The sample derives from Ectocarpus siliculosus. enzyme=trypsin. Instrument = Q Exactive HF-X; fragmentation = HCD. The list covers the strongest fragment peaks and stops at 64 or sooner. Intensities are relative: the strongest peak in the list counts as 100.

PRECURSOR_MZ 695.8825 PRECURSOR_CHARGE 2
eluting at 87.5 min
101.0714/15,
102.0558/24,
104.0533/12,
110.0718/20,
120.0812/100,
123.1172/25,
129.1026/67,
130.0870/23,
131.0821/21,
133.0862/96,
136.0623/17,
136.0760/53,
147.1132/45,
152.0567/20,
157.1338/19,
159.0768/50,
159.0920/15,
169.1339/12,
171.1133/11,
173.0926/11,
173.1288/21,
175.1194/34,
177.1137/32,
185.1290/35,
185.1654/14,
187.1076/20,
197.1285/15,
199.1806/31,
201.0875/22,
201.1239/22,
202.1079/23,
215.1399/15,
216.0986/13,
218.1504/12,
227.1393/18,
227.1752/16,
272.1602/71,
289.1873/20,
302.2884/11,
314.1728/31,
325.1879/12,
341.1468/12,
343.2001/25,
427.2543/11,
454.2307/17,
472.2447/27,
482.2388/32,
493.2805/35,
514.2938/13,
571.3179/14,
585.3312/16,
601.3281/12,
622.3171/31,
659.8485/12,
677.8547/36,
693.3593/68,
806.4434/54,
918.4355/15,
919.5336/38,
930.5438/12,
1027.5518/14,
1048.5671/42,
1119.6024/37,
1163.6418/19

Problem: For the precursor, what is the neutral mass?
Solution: 1389.750 Da. Working: subtract the proton mass 1.00728 from the m/z, then multiply by 2.

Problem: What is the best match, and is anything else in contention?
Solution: SALAELLAEGFAAK [99%]

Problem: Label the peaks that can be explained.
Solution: 102.0558 [imm E] | 120.0812 [imm F] | 129.1026 [y1-H2O] | 130.0870 [y1-NH3] | 131.0821 [a2] | 147.1132 [y1] | 157.1338 [int. AL-CO] | 159.0768 [b2] | 173.0926 [int. AE-CO] | 185.1290 [int. AL] | 199.1806 [int. LL-CO] | 201.0875 [int. AE] | 201.1239 [y2-NH3] | 218.1504 [y2] | 227.1752 [int. LL] | 272.1602 [b3] | 289.1873 [y3] | 314.1728 [int. LAE] | 325.1879 [b4-H2O] | 343.2001 [b4] | 427.2543 [int. LAEL] | 454.2307 [b5-H2O] | 472.2447 [b5] | 493.2805 [y5] | 585.3312 [b6] | 622.3171 [y6] | 693.3593 [y7] | 806.4434 [y8] | 919.5336 [y9] | 1048.5671 [y10] | 1119.6024 [y11]

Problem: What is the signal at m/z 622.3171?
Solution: Assignment for m/z 622.3171: y6, i.e. the last 6 residues (EGFAAK), charge 1+.

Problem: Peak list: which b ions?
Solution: b2, b3, b4, b5 and b6.

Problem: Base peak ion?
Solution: m/z 120.0812 represents imm F, namely the immonium ion of phenylalanine.

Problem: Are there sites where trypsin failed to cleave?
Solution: It has none.